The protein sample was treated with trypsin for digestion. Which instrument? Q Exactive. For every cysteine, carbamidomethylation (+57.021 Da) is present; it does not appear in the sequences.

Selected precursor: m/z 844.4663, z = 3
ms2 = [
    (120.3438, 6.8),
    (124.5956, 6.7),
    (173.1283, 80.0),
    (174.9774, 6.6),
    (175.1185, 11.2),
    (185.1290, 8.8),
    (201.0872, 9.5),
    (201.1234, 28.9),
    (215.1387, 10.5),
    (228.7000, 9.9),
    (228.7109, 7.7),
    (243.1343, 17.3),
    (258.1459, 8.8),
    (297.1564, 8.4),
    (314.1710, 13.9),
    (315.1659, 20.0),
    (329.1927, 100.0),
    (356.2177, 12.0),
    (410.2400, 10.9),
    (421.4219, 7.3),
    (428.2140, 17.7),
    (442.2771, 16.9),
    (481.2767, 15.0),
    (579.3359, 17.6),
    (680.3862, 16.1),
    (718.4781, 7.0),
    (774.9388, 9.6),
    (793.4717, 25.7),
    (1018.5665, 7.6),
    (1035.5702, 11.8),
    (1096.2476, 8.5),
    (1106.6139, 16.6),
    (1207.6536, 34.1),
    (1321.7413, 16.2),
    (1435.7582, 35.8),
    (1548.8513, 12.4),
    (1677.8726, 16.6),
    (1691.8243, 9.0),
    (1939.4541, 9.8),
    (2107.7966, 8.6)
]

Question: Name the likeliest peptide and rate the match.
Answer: SLGGLAELLELDLTANQLTHLPGR
ID confidence: firm, 99%

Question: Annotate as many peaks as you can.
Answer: {"a2": 173.1283, "y1": 175.1185, "LA internal": 185.1290, "AE internal": 201.0872, "b2": 201.1234, "LT internal": 215.1387, "EL internal": 243.1343, "b3": 258.1459, "b4-H2O": 297.1564, "LAE internal": 314.1710, "b4": 315.1659, "y3": 329.1927, "ELL internal": 356.2177, "b5-H2O": 410.2400, "y4": 442.2771, "b6-H2O": 481.2767, "y5": 579.3359, "y6": 680.3862, "y14 2+": 774.9388, "y7": 793.4717, "y9": 1035.5702, "y10": 1106.6139, "y11": 1207.6536, "y13": 1435.7582, "y14": 1548.8513, "y15": 1677.8726}

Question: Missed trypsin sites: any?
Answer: The peptide contains none.

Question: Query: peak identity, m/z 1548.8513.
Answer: m/z 1548.8513 corresponds to y14, i.e. the last 14 residues (LDLTANQLTHLPGR), charge 1+.

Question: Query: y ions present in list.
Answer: y1, y3, y4, y5, y6, y7, y9, y10, y11, y13, y14 and y15.

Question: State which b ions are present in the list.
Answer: b2, b3 and b4.